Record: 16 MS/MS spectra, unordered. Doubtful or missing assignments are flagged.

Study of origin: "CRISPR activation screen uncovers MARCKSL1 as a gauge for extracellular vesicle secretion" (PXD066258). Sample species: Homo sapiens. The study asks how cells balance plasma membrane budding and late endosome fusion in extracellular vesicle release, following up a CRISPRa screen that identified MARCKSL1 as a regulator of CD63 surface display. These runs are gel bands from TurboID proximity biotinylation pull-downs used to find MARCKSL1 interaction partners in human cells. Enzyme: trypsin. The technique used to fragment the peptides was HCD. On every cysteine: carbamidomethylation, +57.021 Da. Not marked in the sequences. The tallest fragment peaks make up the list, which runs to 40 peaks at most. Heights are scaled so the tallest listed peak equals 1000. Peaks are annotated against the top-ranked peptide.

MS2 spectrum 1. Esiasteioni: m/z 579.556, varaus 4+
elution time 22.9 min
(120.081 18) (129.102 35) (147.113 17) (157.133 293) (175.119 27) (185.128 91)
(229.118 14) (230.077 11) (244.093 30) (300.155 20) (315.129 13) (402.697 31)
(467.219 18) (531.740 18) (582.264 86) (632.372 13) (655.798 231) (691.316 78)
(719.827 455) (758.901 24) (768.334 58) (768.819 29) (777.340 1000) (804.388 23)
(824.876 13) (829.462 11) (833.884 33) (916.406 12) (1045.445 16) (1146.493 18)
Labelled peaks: y1 = 175.12, y6 = 632.37, y14 2+ = 758.90
Candidate: MPSGKVAQPTITDNKDGTVTVR
Est. probability: 0.60
Could also be: nothing close
Measured neutral mass: 2314.195 Da

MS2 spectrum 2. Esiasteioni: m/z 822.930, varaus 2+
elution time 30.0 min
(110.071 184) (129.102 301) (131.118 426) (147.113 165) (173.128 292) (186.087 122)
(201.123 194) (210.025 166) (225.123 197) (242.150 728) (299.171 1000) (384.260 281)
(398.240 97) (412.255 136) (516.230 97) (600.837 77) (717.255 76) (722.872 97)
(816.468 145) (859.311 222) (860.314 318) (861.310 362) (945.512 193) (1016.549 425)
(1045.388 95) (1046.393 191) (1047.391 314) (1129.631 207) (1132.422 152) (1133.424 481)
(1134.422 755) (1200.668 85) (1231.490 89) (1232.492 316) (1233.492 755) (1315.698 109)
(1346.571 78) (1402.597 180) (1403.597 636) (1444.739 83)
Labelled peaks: y1-H2O = 129.10, y1 = 147.11, a2 = 173.13, b2 = 201.12, b5 = 516.23, y11 2+ = 600.84, y13 2+ = 722.87, y7 = 816.47, y8 = 945.51, y9 = 1016.55, y10 = 1129.63, y11 = 1200.67, y12 = 1315.70, y13 = 1444.74
Candidate: SLEDALAEAQRVNTK
Est. probability: 0.99
Could also be: nothing close
Mods: none
Calculated mass: 1643.8479 Da
Protein: Structural maintenance of chromosomes protein 2 (SMC2, O95347)
Taxon: Homo sapiens
Measured neutral mass: 1643.845 Da
Residues the ladder does not order: S1-L2, A9-T14

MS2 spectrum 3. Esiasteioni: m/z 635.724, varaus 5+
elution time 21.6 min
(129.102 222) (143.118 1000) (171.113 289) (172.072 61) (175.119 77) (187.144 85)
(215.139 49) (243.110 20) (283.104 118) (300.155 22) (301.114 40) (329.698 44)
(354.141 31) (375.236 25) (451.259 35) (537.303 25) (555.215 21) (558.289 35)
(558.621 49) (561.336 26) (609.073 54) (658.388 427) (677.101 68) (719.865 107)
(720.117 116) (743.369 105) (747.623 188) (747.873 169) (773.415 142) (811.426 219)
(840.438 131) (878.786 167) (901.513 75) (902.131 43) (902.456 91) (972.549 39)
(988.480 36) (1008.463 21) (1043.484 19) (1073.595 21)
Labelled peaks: a2 = 143.12, b2 = 171.11, internal-GN = 172.07, y1 = 175.12, internal-GNA = 243.11, internal-EGN-H2O = 283.10, b3 = 300.16, internal-EGN = 301.11, y6 2+ = 329.70, y3 = 375.24, y8 2+ = 451.26, y10 2+ = 537.30, y5 = 561.34, y6 = 658.39, y7 = 773.42, y23 3+ = 811.43, y24 3+ = 840.44, y8 = 901.51, y26 3+ = 902.13, y9 = 972.55, y10 = 1073.60
Candidate: GLEGNANSPAHLRGPEQTSGQTAKDPSVSIR
Est. probability: 0.90
Could also be: nothing close
Mods: none
Calculated mass: 3173.5814 Da
Protein: Biorientation of chromosomes in cell division protein 1-like 1 (BOD1L1, Q8NFC6)
Taxon: Homo sapiens
Measured neutral mass: 3173.584 Da
Residues the ladder does not order: G1-L2, G4-N5, A6-N7, P9-Q21, S27-V28, S29-I30

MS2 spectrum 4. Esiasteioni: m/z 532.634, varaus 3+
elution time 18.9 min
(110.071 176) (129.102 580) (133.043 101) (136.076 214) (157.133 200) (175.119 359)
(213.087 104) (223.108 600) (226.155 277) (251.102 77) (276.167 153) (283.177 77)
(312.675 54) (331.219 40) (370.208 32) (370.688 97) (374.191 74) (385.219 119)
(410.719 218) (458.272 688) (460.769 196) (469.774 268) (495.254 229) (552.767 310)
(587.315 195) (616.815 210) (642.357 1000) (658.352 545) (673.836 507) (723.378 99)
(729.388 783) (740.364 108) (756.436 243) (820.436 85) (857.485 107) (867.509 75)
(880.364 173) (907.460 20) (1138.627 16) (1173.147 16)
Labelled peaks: y1 = 175.12, internal-PK = 226.16, internal-GPK = 283.18, b6-H2O 2+ = 312.68, b7 2+ = 370.21, b3 = 385.22, y4 = 458.27, b9-H2O 2+ = 460.77, b9 2+ = 469.77, y5 = 587.32, b6 = 642.36, y6 = 658.35, y7 = 729.39, y8 = 857.49, b8 = 867.51, b11 = 1138.63
Candidate: RVELSGPKAAEPVSR
Est. probability: 0.99
Could also be: nothing close
Mods: none
Calculated mass: 1594.8791 Da
Protein: Septin-9 (SEPTIN9, Q9UHD8)
Taxon: Homo sapiens
Measured neutral mass: 1594.880 Da
Residues the ladder does not order: R1-E3, L4-G6, P12-S14

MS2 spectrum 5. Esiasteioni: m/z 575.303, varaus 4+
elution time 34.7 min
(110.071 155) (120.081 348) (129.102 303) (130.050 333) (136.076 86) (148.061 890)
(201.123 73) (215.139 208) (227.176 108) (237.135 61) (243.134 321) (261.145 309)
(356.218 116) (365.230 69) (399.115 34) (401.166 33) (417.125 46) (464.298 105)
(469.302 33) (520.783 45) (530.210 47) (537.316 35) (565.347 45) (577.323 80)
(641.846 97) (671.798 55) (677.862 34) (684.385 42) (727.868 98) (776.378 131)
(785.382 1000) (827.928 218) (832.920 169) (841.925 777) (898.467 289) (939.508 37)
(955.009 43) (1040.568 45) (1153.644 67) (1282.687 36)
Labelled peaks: imm(H) = 110.07, y1-H2O = 130.05, y1 = 148.06, internal-VT = 201.12, internal-TL = 215.14, internal-LI = 227.18, internal-VH = 237.14, y2-H2O = 243.13, y2 = 261.15, internal-ILE = 356.22, b3 = 365.23, internal-GDDL = 401.17, internal-EGDD = 417.13, b4 = 464.30, internal-LILE = 469.30, b9 2+ = 520.78, b5 = 565.35, b10 2+ = 577.32, b11 2+ = 641.85, b13 2+ = 727.87, b14-H2O 2+ = 776.38, b14 2+ = 785.38, b15-H2O 2+ = 832.92, b15 2+ = 841.93, b16 2+ = 898.47, b8 = 939.51, b17 2+ = 955.01, b10 = 1153.64, b11 = 1282.69
Candidate: KVHVTKDMTLEGDDLILEIE
Est. probability: 0.99
Could also be: nothing close
Mods: none
Calculated mass: 2297.1825 Da
Protein: Pyruvate carboxylase, mitochondrial (PC, P11498)
Taxon: Homo sapiens
Measured neutral mass: 2297.183 Da
Residues the ladder does not order: K1-H3, K6-M8, G12-D13

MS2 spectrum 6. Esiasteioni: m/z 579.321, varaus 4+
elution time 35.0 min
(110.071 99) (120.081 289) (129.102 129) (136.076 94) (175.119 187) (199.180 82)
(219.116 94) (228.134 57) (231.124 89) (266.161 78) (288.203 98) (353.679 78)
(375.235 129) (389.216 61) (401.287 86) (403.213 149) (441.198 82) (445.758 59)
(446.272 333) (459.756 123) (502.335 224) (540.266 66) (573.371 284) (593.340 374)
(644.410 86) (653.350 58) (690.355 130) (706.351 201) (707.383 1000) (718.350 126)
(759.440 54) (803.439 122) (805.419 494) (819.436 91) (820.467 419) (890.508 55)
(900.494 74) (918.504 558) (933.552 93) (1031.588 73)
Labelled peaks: imm(H) = 110.07, imm(F) = 120.08, y1 = 175.12, a2 = 219.12, y2 = 288.20, y3 = 401.29, y4 = 502.34, y5 = 573.37, y6 = 644.41, y7 = 759.44
Candidate: M[+15.9949]VINHLEKLFVTNDAATILR
Est. probability: 0.90
Could also be: nothing close
Mods: oxidation on M1
Calculated mass: 2313.2515 Da
Protein: T-complex protein 1 subunit theta (CCT8, P50990)
Taxon: Homo sapiens
Measured neutral mass: 2313.255 Da
Residues the ladder does not order: M1-N13

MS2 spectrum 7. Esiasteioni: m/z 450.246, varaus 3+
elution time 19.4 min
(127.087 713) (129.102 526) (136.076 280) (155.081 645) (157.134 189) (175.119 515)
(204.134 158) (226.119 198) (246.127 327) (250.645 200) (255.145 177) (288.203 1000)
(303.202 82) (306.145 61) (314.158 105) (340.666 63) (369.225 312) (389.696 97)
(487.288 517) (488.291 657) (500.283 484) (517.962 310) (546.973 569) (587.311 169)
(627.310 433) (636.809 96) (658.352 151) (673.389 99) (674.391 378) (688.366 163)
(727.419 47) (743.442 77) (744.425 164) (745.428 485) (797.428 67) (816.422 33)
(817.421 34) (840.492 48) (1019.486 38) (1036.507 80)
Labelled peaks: imm(Y) = 136.08, a2 = 157.13, y1 = 175.12, y4 2+ = 250.65, y2 = 288.20, y4 = 500.28, y5 = 587.31, y6 = 688.37, y7 = 816.42, y7 isotope = 817.42, y9-NH3 = 1019.49, y9 = 1036.51
Candidate: IAKGYQTSPDLR
Est. probability: 0.90
Could also be: IAKSYQASPDLR (0.05)
Mods: none
Calculated mass: 1347.7147 Da
Protein: Dedicator of cytokinesis protein 7 (DOCK7, Q96N67)
Taxon: Homo sapiens
Measured neutral mass: 1347.716 Da
Residues the ladder does not order: I1-K3, G4-Y5, P9-D10

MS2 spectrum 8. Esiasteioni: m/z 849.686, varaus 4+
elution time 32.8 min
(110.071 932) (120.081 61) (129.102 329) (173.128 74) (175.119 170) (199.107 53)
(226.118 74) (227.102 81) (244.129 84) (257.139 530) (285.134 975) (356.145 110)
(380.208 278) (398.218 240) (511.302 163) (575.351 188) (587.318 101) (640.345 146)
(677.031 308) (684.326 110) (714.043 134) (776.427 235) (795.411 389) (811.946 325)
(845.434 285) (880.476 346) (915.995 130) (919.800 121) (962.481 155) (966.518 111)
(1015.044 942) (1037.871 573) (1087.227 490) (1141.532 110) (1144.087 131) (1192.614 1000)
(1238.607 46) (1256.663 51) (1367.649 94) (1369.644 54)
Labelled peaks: imm(H) = 110.07, imm(F) = 120.08, y1 = 175.12, internal-PT = 199.11, internal-PE = 227.10, internal-DK = 244.13, a2 = 257.14, b2 = 285.13, internal-PEE = 356.15, b3-H2O = 380.21, b3 = 398.22, b4 = 511.30, y5 = 575.35, y16 3+ = 587.32, b5 = 640.35, y19 3+ = 677.03, b11 2+ = 684.33, y14 2+ = 776.43, y22 3+ = 795.41, y15 2+ = 811.95, parent-NH3 4+ = 845.43, y16 2+ = 880.48, y17 2+ = 916.00, y26 3+ = 962.48, y18 2+ = 966.52, y19 2+ = 1015.04, y28 3+ = 1037.87, y21 2+ = 1144.09, y22 2+ = 1192.61, b10 = 1238.61, y23 2+ = 1256.66, b11 = 1367.65
Candidate: HFLLEEDKPEEPTAHAFVSTLTRGDLSSIR
Est. probability: 0.99
Could also be: nothing close
Mods: none
Calculated mass: 3394.7157 Da
Protein: Fatty acid synthase (FASN, P49327)
Taxon: Homo sapiens
Measured neutral mass: 3394.715 Da
Residues the ladder does not order: H1-F2, E6-D7, F17-D25, L26-I29

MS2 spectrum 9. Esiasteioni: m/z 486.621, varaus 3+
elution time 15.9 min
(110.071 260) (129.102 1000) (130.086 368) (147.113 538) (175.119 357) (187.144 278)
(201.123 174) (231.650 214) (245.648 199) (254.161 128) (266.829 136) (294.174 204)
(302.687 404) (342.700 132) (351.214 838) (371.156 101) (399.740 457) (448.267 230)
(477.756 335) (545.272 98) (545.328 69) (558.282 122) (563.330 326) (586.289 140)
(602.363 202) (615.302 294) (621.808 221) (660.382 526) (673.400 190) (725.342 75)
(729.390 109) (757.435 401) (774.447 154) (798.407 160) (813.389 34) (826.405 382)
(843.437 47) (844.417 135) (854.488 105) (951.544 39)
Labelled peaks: y1 = 175.12, b4-NH3 2+ = 245.65, b4 2+ = 254.16, b5-NH3 2+ = 294.17, b5 2+ = 302.69, b6-NH3 2+ = 342.70, b6 2+ = 351.21, b7 2+ = 399.74, b8 2+ = 448.27, y5 = 563.33, y6 = 660.38, y7 = 757.44, y8 = 854.49, y9 = 951.54
Candidate: RRPPPPPPPPPPR
Est. probability: 0.99
Could also be: nothing close
Mods: none
Calculated mass: 1456.8415 Da
Protein: Histone-lysine N-methyltransferase SETD1A (SETD1A, O15047)
Taxon: Homo sapiens
Measured neutral mass: 1456.841 Da
Residues the ladder does not order: R1-P4

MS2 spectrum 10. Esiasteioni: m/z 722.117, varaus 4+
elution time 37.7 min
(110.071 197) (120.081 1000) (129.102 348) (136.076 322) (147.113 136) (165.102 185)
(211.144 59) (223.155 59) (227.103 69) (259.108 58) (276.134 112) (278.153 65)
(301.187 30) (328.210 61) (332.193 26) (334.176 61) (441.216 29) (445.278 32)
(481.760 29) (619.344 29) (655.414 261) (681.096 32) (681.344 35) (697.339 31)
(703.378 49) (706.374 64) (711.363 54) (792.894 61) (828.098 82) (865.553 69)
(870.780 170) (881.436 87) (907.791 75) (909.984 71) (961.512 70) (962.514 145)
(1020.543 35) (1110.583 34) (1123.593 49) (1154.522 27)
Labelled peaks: imm(F) = 120.08, y1-H2O = 129.10, imm(Y) = 136.08, y1 = 147.11, b2-NH3 = 259.11, b2 = 276.13, y2 = 278.15, y3 = 441.22, y5 = 697.34, y21 3+ = 870.78, y9 = 1123.59
Candidate: FQESEERPKLFEELGKQIQQYMK
Est. probability: 0.90
Could also be: nothing close
Mods: none
Calculated mass: 2884.4429 Da
Protein: Heat shock 70 kDa protein 4 (HSPA4, P34932)
Taxon: Homo sapiens
Measured neutral mass: 2884.439 Da
Residues the ladder does not order: F1-Q2, E3-L14, G15-I18

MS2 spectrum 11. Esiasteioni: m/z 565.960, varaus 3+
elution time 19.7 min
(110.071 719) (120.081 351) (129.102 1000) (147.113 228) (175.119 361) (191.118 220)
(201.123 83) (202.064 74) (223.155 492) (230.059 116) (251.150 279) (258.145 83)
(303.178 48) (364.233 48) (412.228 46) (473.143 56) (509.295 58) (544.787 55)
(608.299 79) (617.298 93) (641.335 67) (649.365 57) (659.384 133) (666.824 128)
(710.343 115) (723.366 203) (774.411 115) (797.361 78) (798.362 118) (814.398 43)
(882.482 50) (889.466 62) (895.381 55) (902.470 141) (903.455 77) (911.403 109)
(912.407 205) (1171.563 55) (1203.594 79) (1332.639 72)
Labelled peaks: imm(H) = 110.07, y1-H2O = 129.10, y1 = 147.11, a2 = 223.16, b2 = 251.15, y2-NH3 = 258.15, b3 = 364.23, y9 2+ = 544.79, b5 = 608.30, y11 2+ = 666.82, y12 2+ = 723.37, y10 = 1203.59, y11 = 1332.64
Candidate: HIIEDTEEARLNQK
Est. probability: 0.90
Could also be: nothing close
Mods: none
Calculated mass: 1694.8588 Da
Protein: Methionine synthase (MTR, Q99707)
Taxon: Homo sapiens
Measured neutral mass: 1694.858 Da
Residues the ladder does not order: H1-I2, T6-Q13

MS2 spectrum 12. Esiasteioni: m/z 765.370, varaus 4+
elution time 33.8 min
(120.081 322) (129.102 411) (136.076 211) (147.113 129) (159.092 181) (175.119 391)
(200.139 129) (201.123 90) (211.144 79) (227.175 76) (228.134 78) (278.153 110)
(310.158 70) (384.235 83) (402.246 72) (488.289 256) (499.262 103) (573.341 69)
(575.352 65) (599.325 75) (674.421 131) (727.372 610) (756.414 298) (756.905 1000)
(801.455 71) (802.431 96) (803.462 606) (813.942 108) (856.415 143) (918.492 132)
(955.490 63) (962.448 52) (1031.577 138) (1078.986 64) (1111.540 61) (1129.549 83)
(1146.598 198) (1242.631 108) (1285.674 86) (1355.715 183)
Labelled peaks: imm(F) = 120.08, y1-H2O = 129.10, y1 = 147.11, imm(W) = 159.09, y2 = 278.15, y4 = 488.29, b5 = 573.34, y5-NH3 = 599.33, b7 = 801.46, y6 = 802.43, y7 = 962.45, y18 2+ = 1078.99
Candidate: MKLTVIDTPGFGDHINNENCWQPIMK
Est. probability: 0.90
Could also be: nothing close
Mods: only the fixed ones
Calculated mass: 3057.4511 Da
Protein: Septin-9 (SEPTIN9, Q9UHD8)
Taxon: Homo sapiens
Measured neutral mass: 3057.451 Da
Residues the ladder does not order: M1-V5, I6-D7, P9-N19, W21-Q22, P23-I24

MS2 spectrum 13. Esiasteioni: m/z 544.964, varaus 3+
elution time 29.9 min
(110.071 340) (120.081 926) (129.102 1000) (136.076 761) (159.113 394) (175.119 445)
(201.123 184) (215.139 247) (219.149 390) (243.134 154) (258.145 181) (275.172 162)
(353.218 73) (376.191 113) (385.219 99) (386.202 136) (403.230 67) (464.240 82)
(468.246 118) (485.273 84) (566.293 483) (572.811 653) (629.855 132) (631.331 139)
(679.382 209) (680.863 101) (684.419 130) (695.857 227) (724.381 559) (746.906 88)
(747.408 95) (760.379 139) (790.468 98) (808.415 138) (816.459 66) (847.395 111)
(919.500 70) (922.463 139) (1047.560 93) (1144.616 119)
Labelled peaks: imm(F) = 120.08, y1 = 175.12, a2 = 219.15, b3 = 376.19, y11 2+ = 572.81, y7 = 790.47, y8 = 919.50, y10 = 1047.56, y11 = 1144.62
Candidate: FVELPGAEMGKVTVR
Est. probability: 0.90
Could also be: nothing close
Mods: none
Calculated mass: 1631.8705 Da
Protein: Bifunctional glutamate/proline--tRNA ligase (EPRS1, P07814)
Taxon: Homo sapiens
Measured neutral mass: 1631.870 Da
Residues the ladder does not order: F1-E3, G6-A7, M9-V14

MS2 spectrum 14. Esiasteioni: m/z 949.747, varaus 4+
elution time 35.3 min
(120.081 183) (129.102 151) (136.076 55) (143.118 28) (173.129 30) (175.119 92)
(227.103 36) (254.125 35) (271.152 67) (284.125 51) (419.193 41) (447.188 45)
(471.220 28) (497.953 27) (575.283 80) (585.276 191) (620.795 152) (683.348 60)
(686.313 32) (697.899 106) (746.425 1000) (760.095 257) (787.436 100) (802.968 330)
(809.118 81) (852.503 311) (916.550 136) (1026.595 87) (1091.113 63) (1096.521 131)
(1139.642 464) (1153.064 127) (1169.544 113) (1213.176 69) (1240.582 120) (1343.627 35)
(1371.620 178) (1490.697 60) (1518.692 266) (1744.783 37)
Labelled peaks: imm(F) = 120.08, imm(Y) = 136.08, y1 = 175.12, internal-PE = 227.10, b2-NH3 = 254.13, b2 = 271.15, internal-PEG = 284.13, internal-PEGY = 447.19, b8 2+ = 471.22, y14 3+ = 497.95, internal-PEGYK = 575.28, b10 2+ = 585.28, b11 2+ = 620.80, b6 = 683.35, b12 2+ = 686.31, y13 2+ = 697.90, y14 2+ = 746.43, y21 3+ = 760.10, y15 2+ = 802.97, y22 3+ = 809.12, y16 2+ = 852.50, y17 2+ = 916.55, y19 2+ = 1026.60, y20 2+ = 1091.11, b19 2+ = 1096.52, y21 2+ = 1139.64, b20 2+ = 1153.06, b10 = 1169.54, y22 2+ = 1213.18, b11 = 1240.58, a12 = 1343.63, b12 = 1371.62, a13 = 1490.70, b13 = 1518.69, b15 = 1744.78
Candidate: NRPLSDEELDAMFPEGYKVLPPPAGYVPIRTPAR
Est. probability: 0.90
Could also be: nothing close
Mods: none
Calculated mass: 3794.9454 Da
Protein: Splicing factor 3B subunit 1 (SF3B1, O75533)
Taxon: Homo sapiens
Measured neutral mass: 3794.959 Da
Residues the ladder does not order: N1-R2, P3-D6, L9-D10, G16-Y17, P22-A33

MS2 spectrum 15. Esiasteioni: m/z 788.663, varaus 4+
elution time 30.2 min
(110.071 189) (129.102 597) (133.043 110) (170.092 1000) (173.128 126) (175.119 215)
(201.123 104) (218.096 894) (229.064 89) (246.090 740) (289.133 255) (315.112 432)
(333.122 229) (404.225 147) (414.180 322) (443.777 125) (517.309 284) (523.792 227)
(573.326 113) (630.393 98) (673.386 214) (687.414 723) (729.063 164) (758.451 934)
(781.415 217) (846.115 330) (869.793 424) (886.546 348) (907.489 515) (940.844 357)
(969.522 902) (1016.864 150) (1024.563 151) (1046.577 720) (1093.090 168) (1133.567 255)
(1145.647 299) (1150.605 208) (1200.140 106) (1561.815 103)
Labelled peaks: imm(H) = 110.07, imm(C(cam)) = 133.04, internal-SL-CO = 173.13, y1 = 175.12, internal-SL = 201.12, a2 = 218.10, b2-NH3 = 229.06, b2 = 246.09, internal-CK = 289.13, b3-H2O = 315.11, b3 = 333.12, y4 = 404.23, b4-H2O = 414.18, y9 2+ = 443.78, y5 = 517.31, y10 2+ = 523.79, y11 2+ = 573.33, y6 = 630.39, y13 2+ = 673.39, y7 = 687.41, y21 3+ = 729.06, y8 = 758.45, y15 2+ = 781.42, y24 3+ = 846.12, y25 3+ = 869.79, y9 = 886.55, y26 3+ = 907.49, y28 3+ = 969.52, y20 2+ = 1024.56, y10 = 1046.58, y21 2+ = 1093.09, y11 = 1145.65, y22 2+ = 1150.61, y23 2+ = 1200.14
Candidate: NMSVIAHVDHGKSTLTDSLVCKAGIIASAR
Est. probability: 0.99
Could also be: nothing close
Mods: only the fixed ones
Calculated mass: 3150.6278 Da
Protein: Elongation factor 2 (EEF2, P13639)
Taxon: Homo sapiens
Measured neutral mass: 3150.623 Da
Residues the ladder does not order: N1-M2, G11-L15, T16-D17, S18-L19, A27-A29

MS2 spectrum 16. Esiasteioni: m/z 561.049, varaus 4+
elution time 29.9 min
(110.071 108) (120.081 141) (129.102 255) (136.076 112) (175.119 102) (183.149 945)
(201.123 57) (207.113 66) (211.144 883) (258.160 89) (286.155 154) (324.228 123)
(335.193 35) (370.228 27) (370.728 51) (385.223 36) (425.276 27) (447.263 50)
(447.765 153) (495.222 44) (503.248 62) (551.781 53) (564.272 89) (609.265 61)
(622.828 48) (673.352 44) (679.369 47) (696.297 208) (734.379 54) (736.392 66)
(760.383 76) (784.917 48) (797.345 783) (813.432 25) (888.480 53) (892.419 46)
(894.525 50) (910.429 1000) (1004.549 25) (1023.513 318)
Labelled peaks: y1 = 175.12, b5 = 503.25, y10 2+ = 622.83, b7 = 673.35, y11 2+ = 679.37, y12 2+ = 736.39, y6 = 760.38, y13 2+ = 784.92, y14 2+ = 813.43, y7 = 888.48
Candidate: STKADIGPNLDQLKDDEILR
Est. probability: 0.90
Could also be: nothing close
Mods: none
Calculated mass: 2240.1648 Da
Protein: DNA excision repair protein ERCC-6-like (ERCC6L, Q2NKX8)
Taxon: Homo sapiens
Measured neutral mass: 2240.167 Da
Residues the ladder does not order: S1-D5, D11-L13, D15-L19